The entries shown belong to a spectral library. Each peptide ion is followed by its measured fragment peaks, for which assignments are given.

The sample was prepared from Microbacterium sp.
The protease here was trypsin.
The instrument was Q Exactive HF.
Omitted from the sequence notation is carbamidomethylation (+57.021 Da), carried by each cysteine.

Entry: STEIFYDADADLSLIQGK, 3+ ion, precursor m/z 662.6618
141.066  8 / 143.082  24 /
147.113  15 <y1> / 159.077  29 <internal-DA-CO> /
161.093  21 <a2> / 171.077  84 <b2-H2O> /
173.129  20 <internal-LS-CO> / 187.071  40 <internal-DA> /
189.088  33 <b2> / 197.129  7 /
201.123  50 <internal-LS> / 204.135  65 <y2> /
215.139  6 <internal-EI-CO> / 231.098  7 <internal-TE> /
242.150  23 <internal-IQ> / 243.134  15 <internal-EI> /
251.105  7 <internal-YD-CO> / 261.160  13 <internal-IF> /
279.099  20 <internal-YD> / 283.145  29 /
300.119  83 <b3-H2O> / 300.155  6 <internal-ADL> /
302.098  32 <internal-DAD> / 314.183  19 <y3-H2O> /
315.165  51 <y3-NH3> / 318.130  76 <b3> /
332.193  64 <y3> / 373.137  8 <internal-DADA> /
413.203  13 <b4-H2O> / 426.169  19 <internal-FYD> /
431.214  23 <b4> / 445.276  51 <y4> /
558.365  34 <y5> / 559.360  10 /
578.281  13 <b5> / 645.394  100 <y6> /
758.476  24 <y7> / 873.503  27 <y8> /
944.545  8 <y9> / 1059.576  8 <y10>
Est. probability: 99%